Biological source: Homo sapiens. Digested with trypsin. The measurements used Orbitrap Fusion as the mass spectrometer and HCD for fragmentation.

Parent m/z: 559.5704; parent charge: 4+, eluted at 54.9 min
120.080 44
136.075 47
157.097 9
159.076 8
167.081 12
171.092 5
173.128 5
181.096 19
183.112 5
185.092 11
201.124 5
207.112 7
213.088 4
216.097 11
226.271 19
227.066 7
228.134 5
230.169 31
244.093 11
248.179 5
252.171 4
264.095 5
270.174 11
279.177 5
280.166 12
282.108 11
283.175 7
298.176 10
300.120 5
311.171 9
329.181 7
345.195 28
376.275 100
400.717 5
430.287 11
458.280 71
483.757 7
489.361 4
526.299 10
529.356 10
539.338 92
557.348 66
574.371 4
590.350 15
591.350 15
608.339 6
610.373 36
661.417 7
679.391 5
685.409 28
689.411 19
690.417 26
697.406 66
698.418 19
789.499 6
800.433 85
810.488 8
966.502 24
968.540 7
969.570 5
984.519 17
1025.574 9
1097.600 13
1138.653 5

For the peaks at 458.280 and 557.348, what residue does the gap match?
A difference of 99.068 is observed; it matches valine (V), residue mass 99.068.

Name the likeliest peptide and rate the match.
1. [+229.1629]-DLVQDPSLLGGTISAYK[+229.1629] (almost certain)

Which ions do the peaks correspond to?
376.28 (y1); 539.34 (y2); 800.43 (b5); 458.28 (b2); 697.41 (y4); 557.35 (b3); 136.08 (immonium Y); 610.37 (y3); 230.17 (tag ion); 685.41 (b4); 345.20 (b1); 966.50 (b7-H2O); 984.52 (b7); 1097.60 (b8); 280.17 (internal PSL-H2O); 167.08 (internal PS-H2O); 270.17 (y2^2+); 244.09 (internal QD); 282.11 (internal DPS-H2O); 216.10 (internal GGT); 430.29 (a2); 185.09 (internal PS); 298.18 (internal PSL); 529.36 (a3); 157.10 (internal PS-CO); 1025.57 (y8); 810.49 (y5); 159.08 (internal GT); 329.18 (internal LGGT); 201.12 (internal SL); 173.13 (internal SL-CO); 183.11 (internal SL-H2O); 300.12 (internal DPS); 1138.65 (y9); 679.39 (y4-H2O); 228.13 (internal VQ); 213.09 (internal DP)